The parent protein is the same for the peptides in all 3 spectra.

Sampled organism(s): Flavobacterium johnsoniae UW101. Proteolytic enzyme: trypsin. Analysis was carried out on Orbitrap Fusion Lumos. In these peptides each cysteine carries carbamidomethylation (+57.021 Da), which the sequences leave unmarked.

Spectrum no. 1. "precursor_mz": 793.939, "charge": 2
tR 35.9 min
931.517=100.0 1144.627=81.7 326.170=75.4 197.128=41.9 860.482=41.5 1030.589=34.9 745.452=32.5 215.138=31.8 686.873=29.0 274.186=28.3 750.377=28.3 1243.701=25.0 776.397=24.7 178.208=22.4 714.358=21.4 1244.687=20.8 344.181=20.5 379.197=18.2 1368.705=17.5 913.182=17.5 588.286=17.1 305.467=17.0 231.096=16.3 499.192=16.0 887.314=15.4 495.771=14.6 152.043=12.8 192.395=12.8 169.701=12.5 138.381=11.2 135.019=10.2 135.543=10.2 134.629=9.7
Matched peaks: {"y2 +VR": 274.186, "y6": 745.452, "y7 +D": 860.482, "y8 +A": 931.517, "y9 +V": 1030.589, "y10 +N": 1144.627, "y11 +V": 1243.701, "y12²⁺ +E": 686.873, "b2 +IT": 215.138, "b3 +E": 344.181, "b2-H2O": 197.128, "b3-H2O": 326.170, "internal TE": 231.096}
Likeliest peptide: ITEVNVADTLKEVR (confidence 99%)

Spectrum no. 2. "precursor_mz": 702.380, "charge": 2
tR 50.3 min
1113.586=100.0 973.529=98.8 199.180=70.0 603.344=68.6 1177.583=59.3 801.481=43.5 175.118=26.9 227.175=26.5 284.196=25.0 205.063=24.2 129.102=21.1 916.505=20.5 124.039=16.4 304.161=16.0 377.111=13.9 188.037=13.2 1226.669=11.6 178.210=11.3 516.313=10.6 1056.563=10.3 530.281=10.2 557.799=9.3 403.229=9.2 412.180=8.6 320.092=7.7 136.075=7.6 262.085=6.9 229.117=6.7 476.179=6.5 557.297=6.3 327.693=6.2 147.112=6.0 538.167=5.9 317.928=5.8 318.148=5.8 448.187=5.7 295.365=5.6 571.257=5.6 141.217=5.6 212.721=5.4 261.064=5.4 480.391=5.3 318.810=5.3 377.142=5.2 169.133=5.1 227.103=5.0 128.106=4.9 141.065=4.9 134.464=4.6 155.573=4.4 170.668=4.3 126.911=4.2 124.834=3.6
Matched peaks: {"y1 +R": 175.118, "y2 +E": 304.161, "y3 +V": 403.229, "y4 +L": 516.313, "y5 +S": 603.344, "y7 +VV": 801.481, "y8 +D": 916.505, "y9 +G": 973.529, "y11 +GM[Oxidation]": 1177.583, "b2 +IL": 227.175, "b3 +G": 284.196, "y10-CH4SO": 1056.563, "y11-CH4SO": 1113.586, "y12-CH4SO": 1226.669, "a2": 199.180, "internal GM[Oxidation]": 205.063, "internal VE": 229.117, "internal GM[Oxidation]G": 262.085, "internal LGM[Oxidation]": 318.148, "internal M[Oxidation]GD": 320.092, "internal GM[Oxidation]GD": 377.111}
Likeliest peptide: ILGM[Oxidation]GDVVSLVER (confidence 99%)

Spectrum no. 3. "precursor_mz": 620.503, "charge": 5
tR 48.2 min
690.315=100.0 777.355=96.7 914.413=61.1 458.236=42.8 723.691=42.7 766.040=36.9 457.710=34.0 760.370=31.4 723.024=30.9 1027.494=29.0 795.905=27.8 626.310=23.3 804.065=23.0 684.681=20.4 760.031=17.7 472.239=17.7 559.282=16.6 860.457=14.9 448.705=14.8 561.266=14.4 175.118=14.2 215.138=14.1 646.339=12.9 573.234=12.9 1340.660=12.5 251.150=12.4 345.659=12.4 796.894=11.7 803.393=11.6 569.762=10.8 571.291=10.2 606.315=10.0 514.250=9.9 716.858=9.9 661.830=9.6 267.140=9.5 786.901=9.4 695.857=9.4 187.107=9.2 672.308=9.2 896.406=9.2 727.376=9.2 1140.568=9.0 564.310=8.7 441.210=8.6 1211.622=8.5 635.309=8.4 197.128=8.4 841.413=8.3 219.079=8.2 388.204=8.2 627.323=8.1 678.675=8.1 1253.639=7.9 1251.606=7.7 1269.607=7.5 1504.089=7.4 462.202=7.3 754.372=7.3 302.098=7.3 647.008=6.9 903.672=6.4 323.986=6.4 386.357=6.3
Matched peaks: {"y1 +R": 175.118, "y4 +PGE": 458.236, "y5 +T": 559.282, "y7 +SM": 777.355, "y8 +H": 914.413, "y8²⁺": 457.710, "y9 +I": 1027.494, "y9²⁺": 514.250, "y11 +AI": 1211.622, "y11²⁺": 606.315, "y12 +E": 1340.660, "y13²⁺ +I": 727.376, "y14²⁺ +H": 795.905, "y17³⁺ +AFK": 646.339, "y18³⁺ +D": 684.681, "y19³⁺ +D": 723.024, "y20³⁺ +E": 766.040, "y22²⁺ +EI": 1269.607, "b2 +AM[Oxidation]": 219.079, "b4 +KD": 462.202, "b5 +V": 561.266, "b6 +E": 690.315, "b6²⁺": 345.659, "b7 +I": 803.393, "y4-NH3": 441.210, "y8-H2O": 896.406, "y8-H2O²⁺": 448.705, "y12-H2O²⁺": 661.830, "y14-H2O²⁺": 786.901, "b6-CH4SO": 626.310, "b6-H2O": 672.308, "b10-NH3²⁺": 573.234, "internal HI": 251.150, "internal DDA": 302.098, "internal KDVE": 472.239}
Likeliest peptide: AM[Oxidation]KDVEIEDDAFKHIEAIIHSMTPGER (confidence 99%)

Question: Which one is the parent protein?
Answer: Signal recognition particle protein (ffh, A5FNE4).

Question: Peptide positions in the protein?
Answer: ITEVNVADTLKEVR (22-35), ILGMGDVVSLVER (293-305), AMKDVEIEDDAFKHIEAIIHSMTPGER (358-384).

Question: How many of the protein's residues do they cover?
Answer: The coverage comes to 54 of 450 residues, or 12%.